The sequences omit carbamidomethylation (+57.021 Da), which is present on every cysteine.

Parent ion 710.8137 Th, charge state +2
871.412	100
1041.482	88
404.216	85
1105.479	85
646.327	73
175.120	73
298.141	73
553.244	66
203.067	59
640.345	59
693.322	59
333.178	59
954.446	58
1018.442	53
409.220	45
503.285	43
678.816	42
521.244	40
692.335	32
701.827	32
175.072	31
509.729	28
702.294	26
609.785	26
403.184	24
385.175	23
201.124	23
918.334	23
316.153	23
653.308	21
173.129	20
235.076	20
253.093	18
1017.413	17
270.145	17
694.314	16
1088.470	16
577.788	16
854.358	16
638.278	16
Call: DSLSM(+15.99)CAHVAGEK
Match confidence: 99%
PTMs: oxidation on M5; Chemical formula: C56H93N17O22S2; Mass error: +0.4 ppm; Protein match: Phosphoribosylformylglycinamidine synthase (A0A8R1WNH8); Residues: 813-825
Peak annotations: y3 at 333.178, y4 at 404.216, y5 at 503.285, y6 at 640.345, y8 at 871.412, y9 at 1018.442, y9^2 at 509.729, y10 at 1105.479, y10^2 at 553.244, y11^2 at 609.785, y12^2 at 653.308, b2 at 203.067, b3 at 316.153, b4 at 403.184, b8 at 918.334, b9 at 1017.413, b10 at 1088.470, y9-64 at 954.446, y10-64 at 1041.482, y10-64^2 at 521.244, y11-64^2 at 577.788, b3-18 at 298.141, b4-18 at 385.175, a2 at 175.072, precursor-64^2 at 678.816, precursor-17^2 at 702.294, int SL-28 at 173.129, int SL at 201.124, int SM(+15.99) at 235.076

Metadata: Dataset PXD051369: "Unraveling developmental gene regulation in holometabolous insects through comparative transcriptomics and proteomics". The biological material was derived from Bombyx mori. Sample conditions: material: whole animal; time: pupa, day 3 post-pupation; stage: pupa. Protease: trypsin. Instrument: Orbitrap Exploris 480, HCD.